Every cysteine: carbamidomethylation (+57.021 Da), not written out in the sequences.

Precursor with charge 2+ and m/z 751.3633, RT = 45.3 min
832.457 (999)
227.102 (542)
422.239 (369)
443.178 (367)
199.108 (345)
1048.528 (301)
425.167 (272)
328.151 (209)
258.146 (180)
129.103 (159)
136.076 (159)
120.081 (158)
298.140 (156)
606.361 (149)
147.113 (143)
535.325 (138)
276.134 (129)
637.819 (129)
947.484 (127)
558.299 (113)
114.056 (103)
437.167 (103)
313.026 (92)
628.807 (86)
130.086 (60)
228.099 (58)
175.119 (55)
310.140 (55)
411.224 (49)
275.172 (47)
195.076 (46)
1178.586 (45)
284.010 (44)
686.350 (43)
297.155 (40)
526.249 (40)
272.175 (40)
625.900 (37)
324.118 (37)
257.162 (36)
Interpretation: (+42.01)-ANPETDPEALFQK
Est. probability: 99%
Formula: C66H100N16O24
Theoretical neutral mass: 1500.7096 Da
Precursor mass error: +1.6 ppm
Explained intensity: 84%
Cleavages seen: 10 of 12
Taxon: Homo sapiens
Peak identities:
147.113  y1
275.172  y2
422.239  y3
535.325  y4
606.361  y5
832.457  y7
947.484  y8
1048.528  y9
637.819  y11(2+)
114.056  b1
228.099  b2
129.103  y1-18
130.086  y1-17
257.162  y2-18
258.146  y2-17
628.807  y11-18(2+)
437.167  b4-17
297.155  a3
199.108  PE-28 internal
227.102  PE internal
276.134  FQ internal
298.140  PEA internal
310.140  PET-18 internal
328.151  PET internal
411.224  PEAL internal
443.178  PETD internal
686.350  PEALFQ internal
120.081  imm F

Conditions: Organism: Homo sapiens. Digestion enzyme: trypsin. Fragmentation mode: HCD.